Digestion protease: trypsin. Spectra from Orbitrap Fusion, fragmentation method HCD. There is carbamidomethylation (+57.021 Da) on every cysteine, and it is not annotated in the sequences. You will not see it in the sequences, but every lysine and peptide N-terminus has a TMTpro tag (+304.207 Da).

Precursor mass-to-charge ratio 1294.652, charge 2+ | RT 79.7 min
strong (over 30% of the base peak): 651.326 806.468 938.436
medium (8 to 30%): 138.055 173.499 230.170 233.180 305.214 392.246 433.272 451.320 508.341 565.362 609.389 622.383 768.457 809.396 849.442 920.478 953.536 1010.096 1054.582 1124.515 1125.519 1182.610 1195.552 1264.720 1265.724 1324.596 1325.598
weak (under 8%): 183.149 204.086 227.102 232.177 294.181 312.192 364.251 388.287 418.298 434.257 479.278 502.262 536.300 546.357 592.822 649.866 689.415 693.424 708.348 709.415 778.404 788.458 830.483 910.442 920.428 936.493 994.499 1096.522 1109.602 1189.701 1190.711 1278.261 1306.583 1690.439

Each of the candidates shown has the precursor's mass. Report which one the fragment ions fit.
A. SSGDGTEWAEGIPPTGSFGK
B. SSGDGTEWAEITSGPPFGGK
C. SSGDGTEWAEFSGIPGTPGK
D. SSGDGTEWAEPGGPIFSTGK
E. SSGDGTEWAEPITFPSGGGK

Pick E, SSGDGTEWAEPITFPSGGGK. Matches among the b and y ions: 13 for A, 14 for B, 13 for C, 14 for D and 19 for E.

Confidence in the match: very likely
What each peak is:
y1	451.320
y2	508.341
y3	565.362
y4	622.383
y5	709.415
y6	806.468
y7	953.536
y8	1054.582
y10	1264.720
b1	392.246
b2	479.278
b3	536.300
b4	651.326
b5	708.348
b6	809.396
b7	938.436
b8	1124.515
b9	1195.552
b10	1324.596
y6-18	788.458
b7-18	920.428
b10-18	1306.583
a1	364.251
a7	910.442
a8	1096.522
int. EP	227.102
int. PIT-18	294.181
int. PIT	312.192
tag ion	305.214
b8 isotope	1125.519
y10 isotope	1265.724
b10 isotope	1325.598